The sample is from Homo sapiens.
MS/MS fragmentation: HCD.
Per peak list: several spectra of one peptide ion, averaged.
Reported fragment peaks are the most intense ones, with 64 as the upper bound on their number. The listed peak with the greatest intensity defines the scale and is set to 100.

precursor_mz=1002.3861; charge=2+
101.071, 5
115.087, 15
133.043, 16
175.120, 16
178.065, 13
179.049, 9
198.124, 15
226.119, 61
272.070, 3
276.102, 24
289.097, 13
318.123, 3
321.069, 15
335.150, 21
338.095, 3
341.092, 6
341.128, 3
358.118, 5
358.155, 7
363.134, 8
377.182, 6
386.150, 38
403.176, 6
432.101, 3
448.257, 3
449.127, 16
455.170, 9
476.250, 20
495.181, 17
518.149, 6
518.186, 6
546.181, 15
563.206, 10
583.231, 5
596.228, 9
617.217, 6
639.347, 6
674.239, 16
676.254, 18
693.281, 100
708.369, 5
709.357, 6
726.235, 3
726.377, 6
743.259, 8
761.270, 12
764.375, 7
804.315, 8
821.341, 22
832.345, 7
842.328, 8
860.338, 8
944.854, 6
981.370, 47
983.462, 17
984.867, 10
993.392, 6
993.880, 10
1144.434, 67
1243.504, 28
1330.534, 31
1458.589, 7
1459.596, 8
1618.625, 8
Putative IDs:
1. PQC[Carbamidomethyl]C[Carbamidomethyl]QSVYC[Carbamidomethyl]QPTC[Carbamidomethyl]C[Carbamidomethyl]R [secure]
Formula: C77H122N26O27S5 | Monoisotopic mass: 2002.7576 Da | Intensity explained: 75% | Source protein: Keratin-associated protein 4-2 (KRTAP4-2, Q9BYR5) | Residues: 88-102 | Organism: Homo sapiens | Order not fixed by the main ion series: P1-Q2
Explained peaks:
| m/z | ion |
|---|---|
| 101.071 | imm(Q) |
| 133.043 | imm(C(cam)) |
| 175.120 | y1 |
| 198.124 | a2 |
| 226.119 | b2 |
| 289.097 | internal-QC[Carbamidomethyl] |
| 318.123 | y2-NH3 |
| 321.069 | internal-C[Carbamidomethyl]C[Carbamidomethyl] |
| 335.150 | y2 |
| 358.155 | a3 |
| 386.150 | b3 |
| 449.127 | internal-QC[Carbamidomethyl]C[Carbamidomethyl] |
| 495.181 | y3 |
| 518.186 | a4 |
| 546.181 | b4 |
| 596.228 | y4 |
| 674.239 | b5 |
| 676.254 | y5-NH3 |
| 693.281 | y5 |
| 743.259 | b6-H2O |
| 761.270 | b6 |
| 804.315 | y6-NH3 |
| 821.341 | y6 |
| 832.345 | a7 |
| 842.328 | b7-H2O |
| 860.338 | b7 |
| 944.854 | y14-H2O++ |
| 981.370 | y7 |
| 993.880 | precursor-NH3++ |
| 1144.434 | y8 |
| 1243.504 | y9 |
| 1330.534 | y10 |
| 1458.589 | y11 |
| 1459.596 | y11 isotope |
| 1618.625 | y12 |